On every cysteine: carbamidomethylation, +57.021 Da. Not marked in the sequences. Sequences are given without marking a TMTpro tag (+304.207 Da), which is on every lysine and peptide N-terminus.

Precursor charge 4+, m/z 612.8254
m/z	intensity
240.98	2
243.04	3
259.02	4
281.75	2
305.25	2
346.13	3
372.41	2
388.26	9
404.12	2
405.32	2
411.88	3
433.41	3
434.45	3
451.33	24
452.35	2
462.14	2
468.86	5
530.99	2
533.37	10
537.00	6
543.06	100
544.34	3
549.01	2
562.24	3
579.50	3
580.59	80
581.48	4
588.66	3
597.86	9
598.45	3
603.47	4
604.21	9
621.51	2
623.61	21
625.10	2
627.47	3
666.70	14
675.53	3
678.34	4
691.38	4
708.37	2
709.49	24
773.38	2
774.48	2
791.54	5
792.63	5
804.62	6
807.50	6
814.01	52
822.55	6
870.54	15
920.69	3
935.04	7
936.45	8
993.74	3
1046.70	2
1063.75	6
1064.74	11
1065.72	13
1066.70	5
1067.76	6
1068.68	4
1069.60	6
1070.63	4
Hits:
  DEEEEEEKLEEK | 99%
PTMs: only the fixed ones
Calculated mass: 2447.2737 Da
Mass error: -0.5 ppm
Share of listed intensity explained: 49%
Backbone bonds with an ion: 9 of 11
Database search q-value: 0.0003
Species: Mus musculus
Precursor neutral mass: 2447.272 Da
Residues whose order the peaks leave open: D1-E3
Fragment assignments: 433.41 = y(1)-H2O, 451.33 = y(1), 452.35 = y(1) isotope, 533.37 = b(6)(2+), 580.59 = y(2), 581.48 = y(2) isotope, 597.86 = b(7)(2+), 678.34 = b(3), 709.49 = y(3), 804.62 = y(4)-H2O, 807.50 = b(4), 814.01 = b(8)(2+), 822.55 = y(4), 870.54 = b(9)(2+), 935.04 = b(10)(2+), 936.45 = b(5), 1065.72 = b(6), 1066.70 = b(6) isotope

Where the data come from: The sample was prepared from Mus musculus. Sample details: material: retina; mixed conditions: nine mouse strains at 4, 12 and 18 months, both sexes, plus pooled carrier channel. Peptides were generated by digestion with trypsin. Measured on Orbitrap Eclipse (CID). Expect fragment mass errors of up to 0.5 m/z.